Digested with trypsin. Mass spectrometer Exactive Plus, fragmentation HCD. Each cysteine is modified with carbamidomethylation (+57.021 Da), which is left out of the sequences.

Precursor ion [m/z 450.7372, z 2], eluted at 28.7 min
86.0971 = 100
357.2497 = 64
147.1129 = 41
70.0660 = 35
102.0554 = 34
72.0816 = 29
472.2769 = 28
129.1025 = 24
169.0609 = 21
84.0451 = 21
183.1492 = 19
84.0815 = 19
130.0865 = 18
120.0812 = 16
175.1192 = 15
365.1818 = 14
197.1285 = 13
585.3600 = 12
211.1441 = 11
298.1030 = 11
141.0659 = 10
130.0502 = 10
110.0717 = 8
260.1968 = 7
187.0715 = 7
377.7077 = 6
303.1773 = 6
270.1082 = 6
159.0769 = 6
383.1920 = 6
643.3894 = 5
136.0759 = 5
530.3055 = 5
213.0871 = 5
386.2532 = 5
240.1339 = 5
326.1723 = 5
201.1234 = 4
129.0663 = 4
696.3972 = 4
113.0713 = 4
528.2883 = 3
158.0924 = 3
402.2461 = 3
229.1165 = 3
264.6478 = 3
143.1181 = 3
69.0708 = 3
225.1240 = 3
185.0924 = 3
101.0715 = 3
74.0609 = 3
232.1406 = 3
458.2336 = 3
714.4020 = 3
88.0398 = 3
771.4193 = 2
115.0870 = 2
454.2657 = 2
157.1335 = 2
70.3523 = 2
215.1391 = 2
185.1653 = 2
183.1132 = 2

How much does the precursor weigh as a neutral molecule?
899.460 Da, calculated as (m/z − 1.00728) × 2.

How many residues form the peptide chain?
Length: 8 residues.

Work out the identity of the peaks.
- y1, 147.1129
- y2, 260.1968
- y3, 357.2497
- y4, 472.2769
- y5, 585.3600
- y6, 714.4020
- y7, 771.4193
- b2, 187.0715
- y1-H2O, 129.1025
- y1-NH3, 130.0865
- y4-H2O, 454.2657
- y6-H2O, 696.3972
- b2-H2O, 169.0609
- b3-H2O, 298.1030
- a1, 102.0554
- a2, 159.0769
- internal PI-CO, 183.1492
- internal DP-CO, 185.0924
- internal ID-CO, 201.1234
- internal PI, 211.1441
- internal DP, 213.0871
- internal ID, 229.1165
- internal IDP, 326.1723
- imm(P), 70.0660
- imm(E-H2O), 84.0451
- imm(K-NH3), 84.0815
- imm(L/I), 86.0971
- imm(D), 88.0398

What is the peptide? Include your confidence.
EGEIDPIK (prob. 99%)

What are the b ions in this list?
b2.

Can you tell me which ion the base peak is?
The identity of the m/z 86.0971 peak is imm(L/I): the immonium ion of leucine or isoleucine.

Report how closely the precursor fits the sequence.
-0.2 ppm, based on a calculated m/z of 450.7373.